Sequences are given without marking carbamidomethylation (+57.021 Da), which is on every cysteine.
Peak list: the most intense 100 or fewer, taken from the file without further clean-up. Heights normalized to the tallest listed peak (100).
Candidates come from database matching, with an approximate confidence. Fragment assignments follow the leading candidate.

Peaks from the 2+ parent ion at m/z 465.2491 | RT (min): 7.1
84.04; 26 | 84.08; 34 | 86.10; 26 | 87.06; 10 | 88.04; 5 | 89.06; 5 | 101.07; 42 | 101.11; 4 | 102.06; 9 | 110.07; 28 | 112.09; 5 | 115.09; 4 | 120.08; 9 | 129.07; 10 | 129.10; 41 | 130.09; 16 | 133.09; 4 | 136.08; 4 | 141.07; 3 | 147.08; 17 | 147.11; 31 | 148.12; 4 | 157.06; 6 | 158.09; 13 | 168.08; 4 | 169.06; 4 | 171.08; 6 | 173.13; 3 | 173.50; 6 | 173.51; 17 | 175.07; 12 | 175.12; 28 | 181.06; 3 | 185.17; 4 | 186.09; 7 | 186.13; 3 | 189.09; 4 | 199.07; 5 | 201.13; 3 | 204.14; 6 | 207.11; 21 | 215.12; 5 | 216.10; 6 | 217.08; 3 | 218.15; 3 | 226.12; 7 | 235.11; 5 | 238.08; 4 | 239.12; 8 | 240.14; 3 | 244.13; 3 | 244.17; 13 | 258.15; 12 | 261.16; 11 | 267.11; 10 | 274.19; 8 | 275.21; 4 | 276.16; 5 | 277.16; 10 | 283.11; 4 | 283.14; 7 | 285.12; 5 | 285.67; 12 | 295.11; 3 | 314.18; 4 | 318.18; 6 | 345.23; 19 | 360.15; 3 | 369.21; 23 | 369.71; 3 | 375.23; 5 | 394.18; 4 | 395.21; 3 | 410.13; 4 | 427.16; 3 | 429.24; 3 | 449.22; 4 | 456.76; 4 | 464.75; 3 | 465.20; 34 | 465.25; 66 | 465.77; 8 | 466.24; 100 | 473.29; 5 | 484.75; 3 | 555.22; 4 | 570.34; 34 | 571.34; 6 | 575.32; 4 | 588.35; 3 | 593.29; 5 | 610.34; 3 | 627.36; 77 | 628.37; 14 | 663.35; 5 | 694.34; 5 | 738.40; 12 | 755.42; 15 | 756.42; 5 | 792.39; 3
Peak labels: 84.04 = Q-NH3 immonium; 101.07 = Q immonium; 112.09 = R-NH3 immonium; 147.08 = a(2); 157.06 = b(2)-H2O; 158.09 = y(1)-NH3; 175.07 = b(2); 175.12 = y(1); 274.19 = y(2); 277.16 = y(5)-NH3^2; 283.14 = int. QGP; 285.12 = b(3)-H2O; 285.67 = y(5)^2; 314.18 = y(6)^2; 345.23 = y(3); 360.15 = b(4); 473.29 = y(4); 570.34 = y(5); 571.34 = y(5) isotope; 610.34 = y(6)-NH3; 627.36 = y(6); 628.37 = y(6) isotope; 738.40 = y(7)-NH3; 755.42 = y(7); 756.42 = y(7) isotope
Potential peptides:
  SSQGPQAVR: 99%
PTMs: none; Mass error: +11.8 ppm; Intensity explained: 34%; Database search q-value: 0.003; Organism: Saccharomyces cerevisiae; Order not shown by the fragments: none

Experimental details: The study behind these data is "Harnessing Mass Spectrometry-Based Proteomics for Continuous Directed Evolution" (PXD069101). Sampled organism(s): Saccharomyces cerevisiae. enzyme=trypsin. The experiment used HCD for fragmentation.